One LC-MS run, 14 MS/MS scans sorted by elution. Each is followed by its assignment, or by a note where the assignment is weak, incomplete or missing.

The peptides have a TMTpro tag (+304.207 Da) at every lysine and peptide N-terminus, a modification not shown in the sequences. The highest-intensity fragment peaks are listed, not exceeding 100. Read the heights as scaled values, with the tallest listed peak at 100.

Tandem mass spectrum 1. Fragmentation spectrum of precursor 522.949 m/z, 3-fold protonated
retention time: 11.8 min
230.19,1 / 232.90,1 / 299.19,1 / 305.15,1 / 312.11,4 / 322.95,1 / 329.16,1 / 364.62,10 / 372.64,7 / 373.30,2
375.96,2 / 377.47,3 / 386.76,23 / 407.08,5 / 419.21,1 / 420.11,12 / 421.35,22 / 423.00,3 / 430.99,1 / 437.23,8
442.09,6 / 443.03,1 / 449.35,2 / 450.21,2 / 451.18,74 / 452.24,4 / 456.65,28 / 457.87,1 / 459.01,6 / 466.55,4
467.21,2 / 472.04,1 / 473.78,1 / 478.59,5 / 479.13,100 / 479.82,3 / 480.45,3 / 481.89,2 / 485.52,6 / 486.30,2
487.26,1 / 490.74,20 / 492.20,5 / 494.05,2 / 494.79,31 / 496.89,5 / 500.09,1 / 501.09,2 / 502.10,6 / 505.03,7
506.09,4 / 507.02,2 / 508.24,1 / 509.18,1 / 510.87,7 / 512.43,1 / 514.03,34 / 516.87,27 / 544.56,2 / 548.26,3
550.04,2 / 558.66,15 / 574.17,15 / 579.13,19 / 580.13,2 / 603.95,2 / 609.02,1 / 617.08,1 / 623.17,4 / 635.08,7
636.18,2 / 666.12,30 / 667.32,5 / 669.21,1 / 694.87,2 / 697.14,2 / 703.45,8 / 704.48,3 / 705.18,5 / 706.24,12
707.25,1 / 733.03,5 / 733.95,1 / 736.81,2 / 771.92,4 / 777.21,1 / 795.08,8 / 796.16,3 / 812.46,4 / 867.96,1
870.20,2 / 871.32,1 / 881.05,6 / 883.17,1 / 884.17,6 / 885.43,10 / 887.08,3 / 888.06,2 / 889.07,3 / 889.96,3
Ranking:
1. DGGTHESGAK (confidence 0.70)
2. another sequence or form (confidence 0.30)
Observed mass: 1565.825 Da
Peak identities: y3 (579.13); y4 (666.12); y5 (795.08); y6^2 (466.55); y9^2 (574.17); b1 (420.11); b4 (635.08); b5^2 (386.76); b7^2 (494.79); b9^2 (558.66); b2-H2O (459.01); b8-H2O^2 (514.03); y1 or b6^2 (451.18); y3 13C (580.13); b4 13C (636.18); y4 13C (667.32); y5 13C (796.16)

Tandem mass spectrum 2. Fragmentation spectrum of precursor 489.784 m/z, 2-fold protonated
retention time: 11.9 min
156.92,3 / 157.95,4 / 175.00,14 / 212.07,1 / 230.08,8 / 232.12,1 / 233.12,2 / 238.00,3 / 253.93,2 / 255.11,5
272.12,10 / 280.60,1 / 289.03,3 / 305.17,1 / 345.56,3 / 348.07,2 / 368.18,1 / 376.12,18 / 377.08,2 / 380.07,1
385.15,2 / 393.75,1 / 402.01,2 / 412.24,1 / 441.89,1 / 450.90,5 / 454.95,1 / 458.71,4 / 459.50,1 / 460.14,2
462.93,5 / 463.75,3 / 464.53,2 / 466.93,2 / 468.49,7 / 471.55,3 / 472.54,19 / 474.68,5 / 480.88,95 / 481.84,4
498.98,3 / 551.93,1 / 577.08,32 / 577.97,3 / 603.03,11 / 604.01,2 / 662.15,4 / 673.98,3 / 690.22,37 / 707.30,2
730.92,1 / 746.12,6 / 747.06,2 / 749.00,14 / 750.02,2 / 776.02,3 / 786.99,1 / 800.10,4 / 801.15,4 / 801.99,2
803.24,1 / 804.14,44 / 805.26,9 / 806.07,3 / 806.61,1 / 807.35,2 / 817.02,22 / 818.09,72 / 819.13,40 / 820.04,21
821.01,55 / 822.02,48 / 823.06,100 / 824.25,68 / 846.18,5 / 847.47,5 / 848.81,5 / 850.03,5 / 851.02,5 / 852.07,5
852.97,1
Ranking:
1. ASLGGGGR (confidence 0.25)
2. another sequence or form (confidence 0.75)
Observed mass: 977.553 Da
Peak identities: y1 (175.00); y3 (289.03); y7 (603.03); b1 (376.12); b2 (462.93); b5 (690.22); b7 (804.14); y1-H2O (156.92); y1-NH3 (157.95); y3-NH3 (272.12); y6-NH3 (498.98); p-H2O^2 (480.88); b1 13C (377.08); y7 13C (604.01); b7 13C (805.26)

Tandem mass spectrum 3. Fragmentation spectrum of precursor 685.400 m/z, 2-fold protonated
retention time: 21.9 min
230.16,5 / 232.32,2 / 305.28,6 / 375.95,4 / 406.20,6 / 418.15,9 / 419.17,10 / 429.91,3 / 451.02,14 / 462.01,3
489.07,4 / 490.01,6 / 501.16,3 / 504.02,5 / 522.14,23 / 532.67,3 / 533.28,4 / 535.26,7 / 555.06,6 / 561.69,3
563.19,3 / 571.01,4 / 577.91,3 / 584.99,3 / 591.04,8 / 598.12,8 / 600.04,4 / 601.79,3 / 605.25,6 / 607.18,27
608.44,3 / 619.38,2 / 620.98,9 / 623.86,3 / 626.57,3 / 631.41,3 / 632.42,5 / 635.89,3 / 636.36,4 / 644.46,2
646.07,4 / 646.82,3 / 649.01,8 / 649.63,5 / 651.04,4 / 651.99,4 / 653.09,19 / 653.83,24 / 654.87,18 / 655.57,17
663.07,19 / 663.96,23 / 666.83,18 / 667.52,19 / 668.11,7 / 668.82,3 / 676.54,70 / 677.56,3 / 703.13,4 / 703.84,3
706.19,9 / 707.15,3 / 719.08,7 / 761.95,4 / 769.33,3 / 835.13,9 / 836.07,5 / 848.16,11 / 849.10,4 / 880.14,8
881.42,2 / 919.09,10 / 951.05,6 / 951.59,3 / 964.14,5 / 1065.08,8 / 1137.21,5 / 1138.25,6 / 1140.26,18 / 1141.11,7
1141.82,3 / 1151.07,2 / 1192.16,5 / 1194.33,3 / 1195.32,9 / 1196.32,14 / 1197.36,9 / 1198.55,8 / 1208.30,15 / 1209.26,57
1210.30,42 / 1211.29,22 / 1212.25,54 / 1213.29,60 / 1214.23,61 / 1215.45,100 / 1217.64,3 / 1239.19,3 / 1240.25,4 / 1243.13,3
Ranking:
1. NATQEAK (confidence 0.50)
2. another sequence or form (confidence 0.50)
Observed mass: 1368.785 Da
Peak identities: y1 (451.02); y2 (522.14); y3 (651.04); y5 (880.14); b1 (419.17); b2 (490.01); b3 (591.04); b4 (719.08); b5 (848.16); b6 (919.09); a2 (462.01); a3 (563.19); p-H2O^2 (676.54); b5 13C (849.10)

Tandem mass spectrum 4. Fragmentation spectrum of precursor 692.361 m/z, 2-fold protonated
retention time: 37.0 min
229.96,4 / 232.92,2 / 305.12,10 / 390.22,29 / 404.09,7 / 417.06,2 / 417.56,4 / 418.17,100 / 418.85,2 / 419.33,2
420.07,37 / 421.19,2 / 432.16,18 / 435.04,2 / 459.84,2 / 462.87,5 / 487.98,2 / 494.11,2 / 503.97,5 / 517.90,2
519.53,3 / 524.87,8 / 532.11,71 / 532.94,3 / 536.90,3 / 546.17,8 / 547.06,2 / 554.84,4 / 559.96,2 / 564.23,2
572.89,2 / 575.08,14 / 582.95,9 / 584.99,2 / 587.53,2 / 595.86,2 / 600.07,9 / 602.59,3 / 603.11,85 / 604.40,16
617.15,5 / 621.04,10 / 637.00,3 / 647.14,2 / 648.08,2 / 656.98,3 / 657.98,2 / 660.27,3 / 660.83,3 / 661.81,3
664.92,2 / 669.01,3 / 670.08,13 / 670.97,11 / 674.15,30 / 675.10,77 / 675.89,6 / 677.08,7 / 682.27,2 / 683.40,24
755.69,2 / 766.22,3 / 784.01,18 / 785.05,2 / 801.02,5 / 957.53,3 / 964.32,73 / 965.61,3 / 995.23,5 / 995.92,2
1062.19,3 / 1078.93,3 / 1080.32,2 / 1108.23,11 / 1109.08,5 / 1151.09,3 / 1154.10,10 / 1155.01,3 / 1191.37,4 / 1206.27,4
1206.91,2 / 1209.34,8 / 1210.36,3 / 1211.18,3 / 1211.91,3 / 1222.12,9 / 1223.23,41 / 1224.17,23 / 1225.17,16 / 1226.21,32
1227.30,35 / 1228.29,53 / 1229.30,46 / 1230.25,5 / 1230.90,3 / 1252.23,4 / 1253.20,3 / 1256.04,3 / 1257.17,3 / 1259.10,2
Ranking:
1. DYNSPNITR (confidence 0.35)
2. another sequence or form (confidence 0.65)
Observed mass: 1382.707 Da
Peak identities: y5 (600.07); y8 (964.32); b1 (420.07); b2 (582.95); b4 (784.01); b6 (995.23); b7 (1108.23); b8 (1209.34); y6-NH3 (670.08); b4-H2O (766.22); b8-H2O (1191.37); p-H2O^2 (683.40); b1 13C (421.19); b4 13C (785.05); b7 13C (1109.08); b8 13C (1210.36)

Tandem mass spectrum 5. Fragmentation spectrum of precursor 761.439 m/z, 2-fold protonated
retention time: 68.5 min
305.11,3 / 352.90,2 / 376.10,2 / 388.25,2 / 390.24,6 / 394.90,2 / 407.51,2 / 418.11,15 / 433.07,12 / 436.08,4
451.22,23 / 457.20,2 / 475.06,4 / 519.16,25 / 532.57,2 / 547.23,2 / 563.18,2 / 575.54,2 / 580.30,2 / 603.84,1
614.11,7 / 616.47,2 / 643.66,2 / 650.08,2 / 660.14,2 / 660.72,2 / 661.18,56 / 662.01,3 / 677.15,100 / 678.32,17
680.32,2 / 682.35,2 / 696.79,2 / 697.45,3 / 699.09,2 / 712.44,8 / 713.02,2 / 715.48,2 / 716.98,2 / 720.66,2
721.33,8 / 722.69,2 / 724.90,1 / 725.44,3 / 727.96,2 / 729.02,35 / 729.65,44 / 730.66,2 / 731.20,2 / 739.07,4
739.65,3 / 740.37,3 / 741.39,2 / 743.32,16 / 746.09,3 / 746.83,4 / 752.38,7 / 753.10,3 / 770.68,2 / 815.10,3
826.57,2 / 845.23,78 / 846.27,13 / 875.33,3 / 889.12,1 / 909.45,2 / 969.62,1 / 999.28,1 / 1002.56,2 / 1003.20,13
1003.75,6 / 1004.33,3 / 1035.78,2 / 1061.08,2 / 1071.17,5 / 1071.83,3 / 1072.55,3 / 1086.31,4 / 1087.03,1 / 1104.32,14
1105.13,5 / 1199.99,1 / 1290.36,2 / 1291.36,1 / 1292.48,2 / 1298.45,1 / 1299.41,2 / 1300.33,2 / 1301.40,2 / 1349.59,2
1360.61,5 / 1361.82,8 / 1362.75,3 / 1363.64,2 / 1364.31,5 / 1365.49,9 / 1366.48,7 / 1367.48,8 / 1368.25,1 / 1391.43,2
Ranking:
1. LTPNDPEK (confidence 0.70)
2. another sequence or form (confidence 0.30)
Observed mass: 1520.863 Da
Peak identities: y1 (451.22); y3 (677.15); y6 (1003.20); y7 (1104.32); b1 (418.11); b2 (519.16); b5 (845.23); y1-H2O (433.07); y7-H2O (1086.31); b4-H2O (712.44); a1 (390.24); p-H2O^2 (752.38); y3 13C (678.32); b5 13C (846.27); y7 13C (1105.13)

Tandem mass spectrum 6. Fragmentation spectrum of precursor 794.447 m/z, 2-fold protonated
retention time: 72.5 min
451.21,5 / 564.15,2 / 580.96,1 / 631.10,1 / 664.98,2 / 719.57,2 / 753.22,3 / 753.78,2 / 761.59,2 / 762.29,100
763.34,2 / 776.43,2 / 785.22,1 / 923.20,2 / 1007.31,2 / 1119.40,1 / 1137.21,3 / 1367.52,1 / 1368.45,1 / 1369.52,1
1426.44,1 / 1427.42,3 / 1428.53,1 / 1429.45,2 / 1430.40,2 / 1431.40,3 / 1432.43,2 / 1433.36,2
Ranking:
1. M[+15.9949]ENVETLK (confidence 0.75)
2. another sequence or form (confidence 0.25)
Observed mass: 1586.879 Da
Peak identities: y1 (451.21); y2 (564.15); b5 (923.20); b7 (1137.21)

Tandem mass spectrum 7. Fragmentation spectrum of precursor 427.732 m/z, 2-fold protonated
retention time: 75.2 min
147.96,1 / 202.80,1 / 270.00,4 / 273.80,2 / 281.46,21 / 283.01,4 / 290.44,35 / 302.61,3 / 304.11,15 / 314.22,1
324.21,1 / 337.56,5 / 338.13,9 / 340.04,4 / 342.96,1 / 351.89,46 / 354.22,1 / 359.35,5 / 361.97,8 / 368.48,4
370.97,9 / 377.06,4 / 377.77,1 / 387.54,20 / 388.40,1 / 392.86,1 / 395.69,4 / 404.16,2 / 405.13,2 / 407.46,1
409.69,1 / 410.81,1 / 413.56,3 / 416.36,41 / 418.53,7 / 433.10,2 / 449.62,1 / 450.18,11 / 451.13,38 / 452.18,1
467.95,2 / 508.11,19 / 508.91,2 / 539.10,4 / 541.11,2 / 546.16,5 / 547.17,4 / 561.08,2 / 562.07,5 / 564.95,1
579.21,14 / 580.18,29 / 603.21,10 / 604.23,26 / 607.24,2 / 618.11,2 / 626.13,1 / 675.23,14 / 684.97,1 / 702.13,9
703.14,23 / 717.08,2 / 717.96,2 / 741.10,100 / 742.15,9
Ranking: unknown
Observed mass: 853.449 Da

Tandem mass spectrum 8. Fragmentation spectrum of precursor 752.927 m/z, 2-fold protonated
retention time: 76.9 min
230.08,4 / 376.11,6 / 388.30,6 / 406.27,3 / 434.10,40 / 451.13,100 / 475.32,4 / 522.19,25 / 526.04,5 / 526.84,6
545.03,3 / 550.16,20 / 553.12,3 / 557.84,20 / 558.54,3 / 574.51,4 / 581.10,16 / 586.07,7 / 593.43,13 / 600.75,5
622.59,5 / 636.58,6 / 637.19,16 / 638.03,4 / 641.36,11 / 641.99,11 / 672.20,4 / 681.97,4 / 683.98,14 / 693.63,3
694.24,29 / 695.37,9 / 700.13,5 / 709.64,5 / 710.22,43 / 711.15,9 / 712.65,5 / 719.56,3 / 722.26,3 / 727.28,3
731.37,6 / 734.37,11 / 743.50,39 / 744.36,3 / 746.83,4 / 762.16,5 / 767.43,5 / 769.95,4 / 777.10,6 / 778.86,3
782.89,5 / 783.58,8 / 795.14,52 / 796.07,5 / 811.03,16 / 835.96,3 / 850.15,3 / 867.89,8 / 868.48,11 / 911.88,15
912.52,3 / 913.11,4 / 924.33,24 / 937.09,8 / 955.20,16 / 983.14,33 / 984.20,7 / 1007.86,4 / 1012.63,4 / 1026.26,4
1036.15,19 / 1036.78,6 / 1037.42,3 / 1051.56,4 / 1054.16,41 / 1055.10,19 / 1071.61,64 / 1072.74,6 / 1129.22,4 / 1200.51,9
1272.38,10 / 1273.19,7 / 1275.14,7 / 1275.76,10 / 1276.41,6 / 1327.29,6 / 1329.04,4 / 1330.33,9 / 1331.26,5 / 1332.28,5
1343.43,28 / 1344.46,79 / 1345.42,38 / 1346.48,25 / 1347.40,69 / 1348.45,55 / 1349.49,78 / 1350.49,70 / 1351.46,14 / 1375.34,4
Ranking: none found
Observed mass: 1503.839 Da

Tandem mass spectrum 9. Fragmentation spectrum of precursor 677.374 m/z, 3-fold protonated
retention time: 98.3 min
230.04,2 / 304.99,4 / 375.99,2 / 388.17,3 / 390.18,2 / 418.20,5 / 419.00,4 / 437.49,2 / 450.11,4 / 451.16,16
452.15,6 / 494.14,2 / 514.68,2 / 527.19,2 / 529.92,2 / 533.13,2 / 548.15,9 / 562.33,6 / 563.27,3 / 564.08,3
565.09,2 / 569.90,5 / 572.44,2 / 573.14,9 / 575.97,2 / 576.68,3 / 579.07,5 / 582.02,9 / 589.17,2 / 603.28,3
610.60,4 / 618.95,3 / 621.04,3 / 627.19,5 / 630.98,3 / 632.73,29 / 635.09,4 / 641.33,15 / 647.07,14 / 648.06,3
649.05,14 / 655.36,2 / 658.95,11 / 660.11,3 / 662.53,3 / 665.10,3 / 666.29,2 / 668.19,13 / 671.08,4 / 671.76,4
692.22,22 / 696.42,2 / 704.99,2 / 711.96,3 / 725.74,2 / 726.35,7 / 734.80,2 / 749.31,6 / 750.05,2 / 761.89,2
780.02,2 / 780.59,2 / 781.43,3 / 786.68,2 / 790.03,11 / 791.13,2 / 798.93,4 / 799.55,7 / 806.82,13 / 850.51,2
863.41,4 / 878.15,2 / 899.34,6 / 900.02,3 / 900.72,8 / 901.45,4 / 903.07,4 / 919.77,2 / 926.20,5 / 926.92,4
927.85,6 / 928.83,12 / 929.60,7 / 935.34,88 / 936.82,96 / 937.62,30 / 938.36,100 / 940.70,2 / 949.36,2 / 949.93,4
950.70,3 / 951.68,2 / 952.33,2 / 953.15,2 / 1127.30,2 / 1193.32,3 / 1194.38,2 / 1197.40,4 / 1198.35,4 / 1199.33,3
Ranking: no reliable match
Observed mass: 2029.100 Da

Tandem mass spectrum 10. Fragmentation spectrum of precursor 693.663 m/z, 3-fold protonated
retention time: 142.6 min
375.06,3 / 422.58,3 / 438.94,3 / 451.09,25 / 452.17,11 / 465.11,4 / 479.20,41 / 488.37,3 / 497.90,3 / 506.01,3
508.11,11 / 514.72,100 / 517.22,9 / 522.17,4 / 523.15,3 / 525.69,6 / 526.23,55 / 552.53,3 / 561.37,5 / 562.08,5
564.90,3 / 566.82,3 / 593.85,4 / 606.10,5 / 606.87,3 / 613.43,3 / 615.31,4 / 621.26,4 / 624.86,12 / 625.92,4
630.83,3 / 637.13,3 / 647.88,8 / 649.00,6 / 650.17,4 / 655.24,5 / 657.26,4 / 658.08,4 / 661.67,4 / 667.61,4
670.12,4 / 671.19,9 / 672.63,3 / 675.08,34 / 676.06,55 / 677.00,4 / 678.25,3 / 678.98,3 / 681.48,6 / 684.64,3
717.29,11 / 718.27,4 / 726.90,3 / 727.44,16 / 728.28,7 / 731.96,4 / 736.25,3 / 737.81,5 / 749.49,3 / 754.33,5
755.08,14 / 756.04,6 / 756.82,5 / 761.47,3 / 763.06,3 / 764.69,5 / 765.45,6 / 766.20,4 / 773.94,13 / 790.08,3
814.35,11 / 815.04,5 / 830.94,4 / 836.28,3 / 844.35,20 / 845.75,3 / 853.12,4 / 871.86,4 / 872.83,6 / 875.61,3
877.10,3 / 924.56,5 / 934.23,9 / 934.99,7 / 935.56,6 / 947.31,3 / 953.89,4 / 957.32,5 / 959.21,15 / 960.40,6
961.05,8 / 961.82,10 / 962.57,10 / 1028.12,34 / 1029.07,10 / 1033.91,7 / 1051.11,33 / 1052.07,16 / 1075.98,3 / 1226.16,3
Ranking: not identified
Observed mass: 2077.967 Da

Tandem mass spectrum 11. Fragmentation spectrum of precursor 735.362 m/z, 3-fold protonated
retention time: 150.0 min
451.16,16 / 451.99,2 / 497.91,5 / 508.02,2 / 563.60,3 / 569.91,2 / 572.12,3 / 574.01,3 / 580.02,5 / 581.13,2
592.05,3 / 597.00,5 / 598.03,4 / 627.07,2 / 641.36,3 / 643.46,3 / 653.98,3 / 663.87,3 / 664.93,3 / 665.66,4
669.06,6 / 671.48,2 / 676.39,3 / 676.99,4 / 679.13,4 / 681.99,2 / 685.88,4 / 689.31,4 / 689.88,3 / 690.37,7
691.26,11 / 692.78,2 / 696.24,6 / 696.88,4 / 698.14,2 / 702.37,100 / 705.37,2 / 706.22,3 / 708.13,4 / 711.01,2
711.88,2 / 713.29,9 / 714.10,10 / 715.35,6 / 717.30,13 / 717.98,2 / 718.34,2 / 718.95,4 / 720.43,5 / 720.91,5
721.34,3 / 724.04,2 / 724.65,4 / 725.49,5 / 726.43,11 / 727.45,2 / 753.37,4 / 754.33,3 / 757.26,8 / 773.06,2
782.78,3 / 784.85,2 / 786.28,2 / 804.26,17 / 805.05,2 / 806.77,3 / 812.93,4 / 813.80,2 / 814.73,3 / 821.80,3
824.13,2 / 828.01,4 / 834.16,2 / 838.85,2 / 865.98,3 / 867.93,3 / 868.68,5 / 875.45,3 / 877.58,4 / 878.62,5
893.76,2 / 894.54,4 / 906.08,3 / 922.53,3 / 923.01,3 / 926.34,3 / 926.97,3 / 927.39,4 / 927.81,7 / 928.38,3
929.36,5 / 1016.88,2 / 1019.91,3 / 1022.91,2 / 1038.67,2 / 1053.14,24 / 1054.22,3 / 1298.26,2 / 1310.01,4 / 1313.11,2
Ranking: unassigned
Observed mass: 2203.064 Da

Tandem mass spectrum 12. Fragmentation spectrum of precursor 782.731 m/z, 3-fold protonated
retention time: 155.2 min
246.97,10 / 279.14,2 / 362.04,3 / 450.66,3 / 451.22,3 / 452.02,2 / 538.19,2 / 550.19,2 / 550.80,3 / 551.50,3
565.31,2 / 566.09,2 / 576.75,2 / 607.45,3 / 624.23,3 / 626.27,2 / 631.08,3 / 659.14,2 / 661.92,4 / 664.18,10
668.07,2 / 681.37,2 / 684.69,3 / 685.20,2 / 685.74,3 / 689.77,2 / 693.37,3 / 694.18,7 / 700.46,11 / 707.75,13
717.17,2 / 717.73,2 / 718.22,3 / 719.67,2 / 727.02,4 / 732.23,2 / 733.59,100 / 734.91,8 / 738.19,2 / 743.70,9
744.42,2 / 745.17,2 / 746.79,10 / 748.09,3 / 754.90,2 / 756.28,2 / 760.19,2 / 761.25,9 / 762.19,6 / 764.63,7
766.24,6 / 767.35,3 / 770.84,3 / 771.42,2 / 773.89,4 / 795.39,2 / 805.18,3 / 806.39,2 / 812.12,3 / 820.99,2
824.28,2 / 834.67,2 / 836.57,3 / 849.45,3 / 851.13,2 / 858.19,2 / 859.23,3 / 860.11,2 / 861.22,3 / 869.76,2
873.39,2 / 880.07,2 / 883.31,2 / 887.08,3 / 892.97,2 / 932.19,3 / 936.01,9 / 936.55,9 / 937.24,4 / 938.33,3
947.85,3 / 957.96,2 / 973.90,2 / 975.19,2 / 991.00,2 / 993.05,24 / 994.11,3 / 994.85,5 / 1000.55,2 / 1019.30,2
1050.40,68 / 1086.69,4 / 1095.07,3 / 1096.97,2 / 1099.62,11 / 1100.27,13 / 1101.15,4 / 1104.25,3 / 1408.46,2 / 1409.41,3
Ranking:
1. M[+15.9949]SVTYQALLSGEDRLDVE (confidence 0.85)
2. another sequence or form (confidence 0.15)
Mods: oxidation on M1; Formula: C94[13C]7H165N23[15N]2O36S; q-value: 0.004; Observed mass: 2345.171 Da; Order not shown by the fragments: M1-L9, G11-R14
Peak identities: y2 (246.97); y3 (362.04); b9^2 (664.18); b10^2 (707.75); b14^2 (936.55); b15^2 (993.05); b16^2 (1050.40); b17^2 (1100.27)

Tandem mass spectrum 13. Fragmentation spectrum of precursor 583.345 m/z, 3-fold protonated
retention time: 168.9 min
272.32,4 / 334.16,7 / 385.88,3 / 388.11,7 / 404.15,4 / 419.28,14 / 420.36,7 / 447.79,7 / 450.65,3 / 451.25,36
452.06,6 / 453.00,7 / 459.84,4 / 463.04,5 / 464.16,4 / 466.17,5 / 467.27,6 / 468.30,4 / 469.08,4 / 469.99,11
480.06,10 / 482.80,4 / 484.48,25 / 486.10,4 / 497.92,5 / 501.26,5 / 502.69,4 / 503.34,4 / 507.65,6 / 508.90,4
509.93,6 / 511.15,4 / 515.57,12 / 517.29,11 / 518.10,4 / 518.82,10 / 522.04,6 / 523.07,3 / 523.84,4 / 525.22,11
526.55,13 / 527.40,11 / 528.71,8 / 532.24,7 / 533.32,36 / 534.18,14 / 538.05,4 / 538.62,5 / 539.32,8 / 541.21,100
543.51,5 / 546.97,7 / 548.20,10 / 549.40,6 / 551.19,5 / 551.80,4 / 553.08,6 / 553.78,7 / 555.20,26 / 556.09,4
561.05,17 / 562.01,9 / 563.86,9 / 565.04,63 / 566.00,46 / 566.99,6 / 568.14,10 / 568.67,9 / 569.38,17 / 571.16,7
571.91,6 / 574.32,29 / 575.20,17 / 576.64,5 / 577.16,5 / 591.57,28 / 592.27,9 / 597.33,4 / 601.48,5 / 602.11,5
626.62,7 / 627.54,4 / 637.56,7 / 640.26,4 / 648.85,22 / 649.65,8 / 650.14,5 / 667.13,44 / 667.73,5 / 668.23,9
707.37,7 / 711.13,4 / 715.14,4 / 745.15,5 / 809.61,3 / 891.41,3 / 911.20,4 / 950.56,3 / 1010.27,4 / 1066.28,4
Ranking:
1. VVFFNGITDK (confidence 0.70)
2. another sequence or form (confidence 0.30)
Observed mass: 1747.013 Da
Peak identities: y1 (451.25); y3 (667.13); y5^2 (419.28); b1 (404.15); b6^2 (484.48); b7^2 (541.21); b8^2 (591.57); y2-H2O (548.20); y1 13C (452.06)

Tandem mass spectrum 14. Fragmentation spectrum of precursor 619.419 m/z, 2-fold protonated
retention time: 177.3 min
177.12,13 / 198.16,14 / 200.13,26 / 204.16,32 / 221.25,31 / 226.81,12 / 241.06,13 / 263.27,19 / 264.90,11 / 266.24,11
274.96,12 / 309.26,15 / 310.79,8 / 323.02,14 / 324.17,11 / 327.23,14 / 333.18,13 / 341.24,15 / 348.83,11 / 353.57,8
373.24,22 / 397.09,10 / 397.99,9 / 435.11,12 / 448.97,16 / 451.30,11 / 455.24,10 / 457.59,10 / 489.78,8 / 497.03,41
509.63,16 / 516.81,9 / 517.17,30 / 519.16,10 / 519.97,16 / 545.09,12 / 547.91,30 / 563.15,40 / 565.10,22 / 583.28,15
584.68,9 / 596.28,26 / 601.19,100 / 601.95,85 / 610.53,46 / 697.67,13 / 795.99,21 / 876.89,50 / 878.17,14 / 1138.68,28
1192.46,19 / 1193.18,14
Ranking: none found
Observed mass: 1236.823 Da

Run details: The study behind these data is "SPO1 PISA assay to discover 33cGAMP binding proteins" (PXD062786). The sample is from Bacillus phage SPO1. The sample: material: phage-infected cell lysate; extract: soluble protein after heat treatment (PISA); multiplexed conditions: buffer control, 3′3′-cGAMP 200 µM, 3′3′-cGG 200 µM; heat gradient 48–58 °C. Digestion: trypsin. Note that the data were acquired on Orbitrap Eclipse with CID fragmentation. Fragment masses are of low resolution, good to about 0.5 m/z.